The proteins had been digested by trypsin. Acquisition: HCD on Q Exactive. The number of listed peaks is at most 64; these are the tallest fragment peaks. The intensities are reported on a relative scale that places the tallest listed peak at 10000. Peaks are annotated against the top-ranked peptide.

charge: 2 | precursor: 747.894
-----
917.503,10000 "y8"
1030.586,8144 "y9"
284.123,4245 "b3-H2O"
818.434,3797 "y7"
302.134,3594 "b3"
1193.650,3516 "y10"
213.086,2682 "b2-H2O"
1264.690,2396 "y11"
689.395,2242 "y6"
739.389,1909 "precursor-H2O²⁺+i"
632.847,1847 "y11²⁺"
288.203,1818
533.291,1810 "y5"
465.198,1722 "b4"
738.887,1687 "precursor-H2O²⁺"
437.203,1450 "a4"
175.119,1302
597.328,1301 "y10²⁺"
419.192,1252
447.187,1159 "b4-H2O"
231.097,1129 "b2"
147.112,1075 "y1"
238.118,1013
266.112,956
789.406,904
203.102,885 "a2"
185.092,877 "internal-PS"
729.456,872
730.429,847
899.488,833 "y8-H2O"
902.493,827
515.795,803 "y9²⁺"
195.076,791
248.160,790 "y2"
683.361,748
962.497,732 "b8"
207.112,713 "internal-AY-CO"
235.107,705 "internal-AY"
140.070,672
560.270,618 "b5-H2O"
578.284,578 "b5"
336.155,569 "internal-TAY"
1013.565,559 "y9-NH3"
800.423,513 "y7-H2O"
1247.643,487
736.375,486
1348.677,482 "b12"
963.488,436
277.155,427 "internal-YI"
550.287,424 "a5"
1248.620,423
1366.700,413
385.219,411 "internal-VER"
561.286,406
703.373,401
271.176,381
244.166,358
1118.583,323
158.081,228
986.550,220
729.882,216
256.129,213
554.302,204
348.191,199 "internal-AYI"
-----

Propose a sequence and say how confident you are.
1. ETAYIVERPSTTK	near certain

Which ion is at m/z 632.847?
What appears at m/z 632.847 is y11²⁺, namely the last 11 residues (AYIVERPSTTK), charge 2+.